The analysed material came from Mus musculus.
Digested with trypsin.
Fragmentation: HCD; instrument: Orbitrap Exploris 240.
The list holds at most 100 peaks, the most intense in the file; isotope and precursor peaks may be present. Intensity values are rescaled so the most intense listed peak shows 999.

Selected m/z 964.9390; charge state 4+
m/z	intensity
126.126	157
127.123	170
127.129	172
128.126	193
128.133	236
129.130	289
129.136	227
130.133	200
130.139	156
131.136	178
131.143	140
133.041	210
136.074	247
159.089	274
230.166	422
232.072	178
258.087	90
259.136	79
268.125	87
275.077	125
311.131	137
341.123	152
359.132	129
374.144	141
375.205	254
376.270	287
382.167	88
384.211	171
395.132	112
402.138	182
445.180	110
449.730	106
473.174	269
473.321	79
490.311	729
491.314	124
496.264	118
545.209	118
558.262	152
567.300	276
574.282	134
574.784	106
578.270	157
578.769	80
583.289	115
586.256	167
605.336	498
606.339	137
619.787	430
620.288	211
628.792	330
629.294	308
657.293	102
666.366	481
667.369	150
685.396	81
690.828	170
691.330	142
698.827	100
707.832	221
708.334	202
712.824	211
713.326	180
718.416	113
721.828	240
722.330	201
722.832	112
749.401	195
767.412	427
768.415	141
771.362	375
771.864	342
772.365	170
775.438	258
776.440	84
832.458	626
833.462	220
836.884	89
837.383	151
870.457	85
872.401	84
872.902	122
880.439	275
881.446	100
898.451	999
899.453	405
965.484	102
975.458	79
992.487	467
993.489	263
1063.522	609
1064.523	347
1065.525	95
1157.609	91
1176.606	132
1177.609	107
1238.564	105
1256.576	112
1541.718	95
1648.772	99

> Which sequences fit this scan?
(+229.16)-EHAVTMPC(+57.02)TWVMAC(+57.02)AYAPSGC(+57.02)AIAC(+57.02)GGLDNK(+229.16)
Estimated probability: 0.99

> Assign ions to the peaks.
- 376.270: y1
- 490.311: y2
- 605.336: y3
- 718.416: y4
- 775.438: y5
- 832.458: y6
- 992.487: y7
- 1063.522: y8
- 1176.606: y9
- 1648.772: y14
- 496.264: b2
- 567.300: b3
- 666.366: b4
- 767.412: b5
- 384.211: b5(2+)
- 898.451: b6
- 449.730: b6(2+)
- 578.270: b8(2+)
- 1256.576: b9
- 628.792: b9(2+)
- 721.828: b10(2+)
- 1541.718: b11
- 771.362: b11(2+)
- 836.884: b12(2+)
- 872.401: b13(2+)
- 975.458: y7-NH3
- 749.401: b5-H2O
- 375.205: b5-H2O(2+)
- 880.439: b6-H2O
- 1238.564: b9-H2O
- 619.787: b9-H2O(2+)
- 712.824: b10-H2O(2+)
- 870.457: a6
- 232.072: internal AC(+57.02)
- 258.087: internal PC(+57.02)
- 275.077: internal C(+57.02)GG
- 341.123: internal PC(+57.02)T-H2O
- 359.132: internal PC(+57.02)T
- 395.132: internal C(+57.02)AY
- 402.138: internal PSGC(+57.02)
- 473.174: internal PSGC(+57.02)A
- 545.209: internal PC(+57.02)TW
- 586.256: internal PSGC(+57.02)AI
- 133.041: immonium C(cam)
- 136.074: immonium Y
- 159.089: immonium W
- 230.166: intact tag
- 126.126: reporter ion
- 127.123: reporter ion
- 127.129: reporter ion
- 128.126: reporter ion
- 128.133: reporter ion
- 129.130: reporter ion
- 129.136: reporter ion
- 130.133: reporter ion
- 130.139: reporter ion
- 131.136: reporter ion
- 131.143: reporter ion
- 491.314: y2+i
- 578.769: b8(2+)+i
- 606.339: y3+i
- 620.288: b9-H2O(2+)+i
- 629.294: b9(2+)+i
- 667.369: b4+i
- 713.326: b10-H2O(2+)+i
- 722.330: b10(2+)+i
- 722.832: b10(2+)+2i
- 768.415: b5+i
- 771.864: b11(2+)+i
- 772.365: b11(2+)+2i
- 776.440: y5+i
- 833.462: y6+i
- 837.383: b12(2+)+i
- 872.902: b13(2+)+i
- 881.446: b6-H2O+i
- 899.453: b6+i
- 993.489: y7+i
- 1064.523: y8+i
- 1065.525: y8+2i
- 1177.609: y9+i

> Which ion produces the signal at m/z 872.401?
m/z 872.401 corresponds to b13(2+), i.e. the first 13 residues (EHAVTMPCTWVMA), charge 2+.